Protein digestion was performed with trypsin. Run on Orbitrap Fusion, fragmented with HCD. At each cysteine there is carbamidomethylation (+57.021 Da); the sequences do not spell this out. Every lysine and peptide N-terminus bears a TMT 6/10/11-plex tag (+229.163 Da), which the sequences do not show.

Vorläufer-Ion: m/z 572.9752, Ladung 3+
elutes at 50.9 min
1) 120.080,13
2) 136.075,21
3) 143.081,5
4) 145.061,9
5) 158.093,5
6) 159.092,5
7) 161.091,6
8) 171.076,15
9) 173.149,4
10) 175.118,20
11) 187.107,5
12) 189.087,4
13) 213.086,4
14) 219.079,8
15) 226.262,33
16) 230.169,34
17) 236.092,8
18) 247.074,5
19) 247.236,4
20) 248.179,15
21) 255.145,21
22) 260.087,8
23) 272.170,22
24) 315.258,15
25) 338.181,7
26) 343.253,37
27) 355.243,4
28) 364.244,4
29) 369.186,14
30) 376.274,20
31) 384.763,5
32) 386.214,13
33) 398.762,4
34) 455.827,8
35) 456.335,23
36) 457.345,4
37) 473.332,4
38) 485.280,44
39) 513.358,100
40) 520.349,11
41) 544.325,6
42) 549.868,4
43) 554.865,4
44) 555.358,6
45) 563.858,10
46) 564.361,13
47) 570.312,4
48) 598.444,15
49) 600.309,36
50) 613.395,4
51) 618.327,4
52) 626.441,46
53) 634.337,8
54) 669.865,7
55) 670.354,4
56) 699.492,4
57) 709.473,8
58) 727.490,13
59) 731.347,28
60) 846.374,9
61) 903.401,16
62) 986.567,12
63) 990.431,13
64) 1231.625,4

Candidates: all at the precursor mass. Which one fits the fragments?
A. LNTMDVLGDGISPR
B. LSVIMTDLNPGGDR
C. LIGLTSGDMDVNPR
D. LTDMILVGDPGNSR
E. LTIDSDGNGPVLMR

C. The matched b and y ions number 3 for A, 2 for B, 15 for C, 2 for D and 2 for E.

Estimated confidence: confident
Peaks accounted for: 145.061 (SG internal) | 158.093 (y1-NH3) | 161.091 (TS-CO internal) | 171.076 (TS-H2O internal) | 175.118 (y1) | 189.087 (TS internal) | 219.079 (DM-CO internal) | 230.169 (whole tag) | 247.074 (DM internal) | 255.145 (y2-NH3) | 260.087 (SGD internal) | 272.170 (y2) | 315.258 (a1) | 343.253 (b1) | 369.186 (y3-NH3) | 386.214 (y3) | 456.335 (b2) | 485.280 (y4) | 513.358 (b3) | 598.444 (a4) | 600.309 (y5) | 626.441 (b4) | 699.492 (a5) | 709.473 (b5-H2O) | 727.490 (b5) | 731.347 (y6) | 846.374 (y7) | 903.401 (y8) | 986.567 (b8) | 990.431 (y9)